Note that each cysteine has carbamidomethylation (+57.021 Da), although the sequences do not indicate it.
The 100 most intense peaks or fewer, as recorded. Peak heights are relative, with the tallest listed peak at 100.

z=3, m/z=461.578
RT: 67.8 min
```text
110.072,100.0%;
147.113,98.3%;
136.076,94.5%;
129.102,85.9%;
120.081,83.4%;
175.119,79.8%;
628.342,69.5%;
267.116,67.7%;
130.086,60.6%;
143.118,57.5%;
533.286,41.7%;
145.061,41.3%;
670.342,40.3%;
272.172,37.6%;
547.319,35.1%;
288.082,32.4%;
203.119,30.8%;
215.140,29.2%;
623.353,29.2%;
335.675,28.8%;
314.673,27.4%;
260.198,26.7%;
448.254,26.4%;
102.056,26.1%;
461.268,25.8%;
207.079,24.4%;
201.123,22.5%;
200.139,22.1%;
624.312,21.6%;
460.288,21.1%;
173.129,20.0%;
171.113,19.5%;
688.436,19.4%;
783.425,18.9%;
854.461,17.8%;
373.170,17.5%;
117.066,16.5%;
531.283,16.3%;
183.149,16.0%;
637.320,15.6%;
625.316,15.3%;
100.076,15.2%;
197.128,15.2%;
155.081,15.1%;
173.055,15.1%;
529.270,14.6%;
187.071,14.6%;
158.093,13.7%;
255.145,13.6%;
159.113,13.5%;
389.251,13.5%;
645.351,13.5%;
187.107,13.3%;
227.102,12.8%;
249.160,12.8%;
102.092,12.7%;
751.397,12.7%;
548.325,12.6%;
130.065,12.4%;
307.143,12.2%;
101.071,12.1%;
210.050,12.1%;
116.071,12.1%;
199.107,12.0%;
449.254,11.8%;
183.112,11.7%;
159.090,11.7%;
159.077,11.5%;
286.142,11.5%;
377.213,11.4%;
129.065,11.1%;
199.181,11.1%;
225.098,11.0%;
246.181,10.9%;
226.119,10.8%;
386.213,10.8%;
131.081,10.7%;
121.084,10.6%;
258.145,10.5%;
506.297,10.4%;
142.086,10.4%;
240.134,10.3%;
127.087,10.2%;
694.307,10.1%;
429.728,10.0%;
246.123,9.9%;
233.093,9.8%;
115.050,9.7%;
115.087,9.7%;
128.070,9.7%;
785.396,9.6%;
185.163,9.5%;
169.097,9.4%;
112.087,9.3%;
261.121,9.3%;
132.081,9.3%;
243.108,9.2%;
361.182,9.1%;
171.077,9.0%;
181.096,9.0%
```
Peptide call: KN[Deamidated]GDIALHFNPR [0.90]
Formula: C61H95N19O18; Bond coverage: 7 of 11; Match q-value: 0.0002; Source protein: 32 kDa beta-galactoside-binding lectin lec-3 (lec-3, Q09581); Residues: 185-196; Organism: Caenorhabditis elegans
Peak assignments:
110.07: immonium H
112.09: immonium R-NH3
120.08: immonium F
121.08: immonium F M+1
158.09: y1-NH3
175.12: y1
226.12: b2-H2O
227.10: b2-NH3
255.15: y2-NH3
272.17: y2
286.14: int GDI
288.08: int N[Deamidated]GD
335.68: y5^2
386.21: y3
533.29: y4
670.34: y5
783.43: y6
854.46: y7

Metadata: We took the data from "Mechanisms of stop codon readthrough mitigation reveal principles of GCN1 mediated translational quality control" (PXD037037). The study covers Caenorhabditis elegans and Homo sapiens. enzyme=trypsin. The spectra come from Q Exactive HF, and fragmentation was by HCD.